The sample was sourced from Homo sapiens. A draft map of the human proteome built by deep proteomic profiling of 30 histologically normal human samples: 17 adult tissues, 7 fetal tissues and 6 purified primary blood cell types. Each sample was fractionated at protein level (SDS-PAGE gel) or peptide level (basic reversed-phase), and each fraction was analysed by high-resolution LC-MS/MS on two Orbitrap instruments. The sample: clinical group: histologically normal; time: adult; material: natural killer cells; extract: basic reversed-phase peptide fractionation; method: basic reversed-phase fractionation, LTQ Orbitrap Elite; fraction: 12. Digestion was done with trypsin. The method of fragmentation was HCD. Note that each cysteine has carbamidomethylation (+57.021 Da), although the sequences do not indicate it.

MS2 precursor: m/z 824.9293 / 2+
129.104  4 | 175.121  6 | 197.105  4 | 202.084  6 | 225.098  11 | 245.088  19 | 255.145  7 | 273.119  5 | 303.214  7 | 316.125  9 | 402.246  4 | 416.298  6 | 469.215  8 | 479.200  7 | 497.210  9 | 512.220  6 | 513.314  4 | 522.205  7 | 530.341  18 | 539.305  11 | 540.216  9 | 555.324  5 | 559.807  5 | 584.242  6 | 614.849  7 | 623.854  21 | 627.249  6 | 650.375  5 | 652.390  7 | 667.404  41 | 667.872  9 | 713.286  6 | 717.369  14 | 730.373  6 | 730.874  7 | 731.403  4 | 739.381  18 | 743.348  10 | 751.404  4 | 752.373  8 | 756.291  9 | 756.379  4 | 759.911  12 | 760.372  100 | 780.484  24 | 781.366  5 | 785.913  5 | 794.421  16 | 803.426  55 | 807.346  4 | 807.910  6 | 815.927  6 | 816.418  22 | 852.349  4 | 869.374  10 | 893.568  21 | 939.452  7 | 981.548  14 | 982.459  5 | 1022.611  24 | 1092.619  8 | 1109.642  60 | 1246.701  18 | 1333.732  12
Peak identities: 303.214 -> y2 +RK, 416.298 -> y3 +L, 530.341 -> y4 +N, 667.404 -> y5 +H, 780.484 -> y6 +I, 893.568 -> y7 +L, 1022.611 -> y8 +E, 1109.642 -> y9 +S, 555.324 -> y9++, 1246.701 -> y10 +H, 623.854 -> y10++, 1333.732 -> y11 +S, 731.403 -> y13++ +GA, 759.911 -> y14++ +G, 245.088 -> b3 +[Carbamyl]-SGG, 316.125 -> b4 +A, 540.216 -> b6 +SH, 627.249 -> b7 +S, 756.291 -> b8 +E, 869.374 -> b9 +L, 982.459 -> b10 +I, 129.104 -> y1-H2O, 513.314 -> y4-NH3, 650.375 -> y5-NH3, 1092.619 -> y9-NH3, 614.849 -> y10-H2O++, 751.404 -> y14-NH3++, 522.205 -> b6-H2O, 512.220 -> a6, 815.927 -> parent-H2O++, 816.418 -> parent-NH3++, 197.105 -> internal SH-CO, 225.098 -> internal SH, 273.119 -> internal GGAS
Peptide matches:
  [Carbamyl]-SGGASHSELIHNLRK (confidence 99%)
Mods: carbamylation on the N-terminus; Molecular formula: C68H113N25O23; Theoretical neutral mass: 1647.8441 Da; Precursor mass error: -0.0 ppm; Protein match: Protein-L-isoaspartate(D-aspartate) O-methyltransferase (PCMT1, P22061); Organism: Homo sapiens; Neutral mass: 1647.844 Da